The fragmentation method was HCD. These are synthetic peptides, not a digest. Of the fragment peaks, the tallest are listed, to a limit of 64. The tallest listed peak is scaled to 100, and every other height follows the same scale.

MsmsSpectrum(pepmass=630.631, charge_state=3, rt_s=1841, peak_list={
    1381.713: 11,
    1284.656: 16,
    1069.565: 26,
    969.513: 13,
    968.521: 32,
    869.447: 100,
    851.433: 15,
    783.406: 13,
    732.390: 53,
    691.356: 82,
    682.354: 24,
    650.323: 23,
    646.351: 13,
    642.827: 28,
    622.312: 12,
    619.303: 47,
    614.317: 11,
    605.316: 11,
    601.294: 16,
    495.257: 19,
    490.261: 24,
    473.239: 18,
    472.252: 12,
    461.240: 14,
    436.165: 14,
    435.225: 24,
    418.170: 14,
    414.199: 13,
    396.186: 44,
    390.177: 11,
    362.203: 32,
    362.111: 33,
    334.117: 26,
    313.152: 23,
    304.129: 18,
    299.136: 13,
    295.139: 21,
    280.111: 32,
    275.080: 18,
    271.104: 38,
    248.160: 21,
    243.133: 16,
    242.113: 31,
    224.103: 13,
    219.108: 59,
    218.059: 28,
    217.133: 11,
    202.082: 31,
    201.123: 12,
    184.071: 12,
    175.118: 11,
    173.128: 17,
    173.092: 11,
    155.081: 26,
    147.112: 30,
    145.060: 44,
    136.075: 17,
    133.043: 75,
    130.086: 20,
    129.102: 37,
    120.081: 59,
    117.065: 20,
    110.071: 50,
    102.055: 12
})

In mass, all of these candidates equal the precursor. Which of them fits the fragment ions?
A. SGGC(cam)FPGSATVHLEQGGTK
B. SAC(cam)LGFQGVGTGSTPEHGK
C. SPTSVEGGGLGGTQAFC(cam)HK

Final answer: A, SGGC(cam)FPGSATVHLEQGGTK. Matching b and y ions: 18 for A, 1 for B and 2 for C.

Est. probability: 99%
Marked peaks:
  147.11 y1+
  248.16 y2+
  362.20 y4+
  490.26 y5+
  619.30 y6+
  732.39 y7+
  869.45 y8+
  435.23 y8++
  968.52 y9+
  1069.57 y10+
  614.32 y12++
  1284.66 y13+
  642.83 y13++
  1381.71 y14+
  691.36 y14++
  145.06 b2+
  202.08 b3+
  362.11 b4+
  129.10 y1-H2O+
  130.09 y1-NH3+
  173.09 y4-NH3++
  472.25 y5-H2O+
  473.24 y5-NH3+
  601.29 y6-H2O+
  851.43 y8-H2O+
  605.32 y12-H2O++
  682.35 y14-H2O++
  184.07 b3-H2O+
  117.07 a2+
  334.12 a4+
  155.08 int PG
  173.13 int TV-CO
  201.12 int TV
  218.06 int GC(cam)
  224.10 int PGS-H2O
  242.11 int PGS
  243.13 int LE
  275.08 int GGC(cam)
  313.15 int PGSA
  414.20 int PGSAT
  102.06 imm E
  110.07 imm H
  120.08 imm F
  133.04 imm C(cam)